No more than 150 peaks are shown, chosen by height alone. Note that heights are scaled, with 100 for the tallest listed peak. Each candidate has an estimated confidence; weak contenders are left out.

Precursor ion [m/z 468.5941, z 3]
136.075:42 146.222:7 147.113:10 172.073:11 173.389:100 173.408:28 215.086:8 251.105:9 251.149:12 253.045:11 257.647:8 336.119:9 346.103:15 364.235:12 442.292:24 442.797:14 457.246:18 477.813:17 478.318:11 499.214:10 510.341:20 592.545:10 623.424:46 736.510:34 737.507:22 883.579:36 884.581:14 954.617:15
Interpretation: NGDYAFLLHILK 0.99
Modifications: none; Measured neutral mass: 1402.760 Da; Residues the ladder does not order: N1-G2, D3-Y4, H9-L11
Marked peaks:
immonium Y: 136.075
y1: 147.113
b2: 172.073
LH internal: 251.149
GDY internal: 336.119
LLH internal: 364.235
y7^2+: 442.292
y7^2+ M+1: 442.797
y8^2+: 477.813
y8^2+ M+1: 478.318
y4: 510.341
y5: 623.424
y6: 736.510
y6 M+1: 737.507
y7: 883.579
y7 M+1: 884.581
y8: 954.617

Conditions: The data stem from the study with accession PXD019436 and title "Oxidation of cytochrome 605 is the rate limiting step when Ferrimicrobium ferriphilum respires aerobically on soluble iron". Source organism: Ferrimicrobium acidiphilum DSM 19497. The sample: run type: fraction series; strain: DSM 19497; material: cells; fraction: basic reverse phase fraction 04. Digestion: trypsin. Instrument and fragmentation method: Orbitrap Fusion, HCD.